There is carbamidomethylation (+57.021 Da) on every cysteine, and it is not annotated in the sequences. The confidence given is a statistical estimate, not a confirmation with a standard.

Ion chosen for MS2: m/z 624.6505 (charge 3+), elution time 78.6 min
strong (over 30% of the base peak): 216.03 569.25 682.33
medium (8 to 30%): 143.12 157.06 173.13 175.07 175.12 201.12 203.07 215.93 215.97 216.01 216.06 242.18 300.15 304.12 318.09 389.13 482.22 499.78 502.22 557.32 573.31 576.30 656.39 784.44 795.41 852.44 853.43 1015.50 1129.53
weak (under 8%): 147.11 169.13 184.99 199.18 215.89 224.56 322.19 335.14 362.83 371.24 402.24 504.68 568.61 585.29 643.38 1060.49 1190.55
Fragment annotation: internal LS-CO 173.13 | a2+ 175.07 | y1+ 175.12 | internal LS 201.12 | b2+ 203.07 | internal LK 242.18 | internal DAL 300.15 | b3+ 318.09 | y2+ 322.19 | internal NYG 335.14 | b4+ 389.13 | y3+ 482.22 | b5+ 502.22 | y4+ 569.25 | y5+ 682.33 | y6+ 795.41 | y7+ 852.44 | y8+ 1015.50 | b10-NH3+ 1060.49 | y9+ 1129.53
Assignment: SDDALLKNYGLLSCFR (confidence 99%)
Mods: only the fixed ones | Elemental formula: C82H130N22O26S | Theoretical neutral mass: 1870.9247 Da | Precursor error: +2.6 ppm | Bonds covered: 13 of 15 | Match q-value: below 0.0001 | Measured neutral mass: 1870.930 Da

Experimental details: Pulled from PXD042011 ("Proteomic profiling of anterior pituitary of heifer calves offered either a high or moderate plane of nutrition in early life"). The sample originates from Bos taurus. Experimental condition: material: anterior pituitary; time: 21 weeks of age. The proteins underwent trypsin digestion. Instrument: Q Exactive HF (fragmentation by HCD).